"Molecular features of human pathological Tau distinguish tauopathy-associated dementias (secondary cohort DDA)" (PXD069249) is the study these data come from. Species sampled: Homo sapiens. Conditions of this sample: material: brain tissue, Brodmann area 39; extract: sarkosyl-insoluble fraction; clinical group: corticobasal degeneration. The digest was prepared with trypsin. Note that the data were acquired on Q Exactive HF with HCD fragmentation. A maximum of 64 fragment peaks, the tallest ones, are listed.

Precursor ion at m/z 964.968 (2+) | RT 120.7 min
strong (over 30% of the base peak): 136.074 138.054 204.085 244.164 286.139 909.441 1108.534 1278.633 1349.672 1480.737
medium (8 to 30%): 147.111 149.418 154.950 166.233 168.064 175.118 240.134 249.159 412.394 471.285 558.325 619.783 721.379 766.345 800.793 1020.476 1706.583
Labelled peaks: y(1) +K (147.111); y(2) +P (244.164); y(4) +NL (471.285); y(5) +S (558.325); y(6) +Y (721.379); y(8) +GM (909.441); y(10) +AQ (1108.534); y(12) +GL (1278.633); y(13) +A (1349.672); y(14) +M (1480.737); b(3) +GDL (286.139); b(10) (1020.476); imm Y (136.074)
Top hit: GDLYMAGLAQGMYSNLPK
Certainty: near certain, 99%
Close rivals: none in contention
Modified residues: none
Theoretical neutral mass: 1927.9172 Da
Explained intensity: 65%
Cleavages seen: 11 of 17
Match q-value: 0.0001
Protein's organism: Homo sapiens
Precursor neutral mass: 1927.921 Da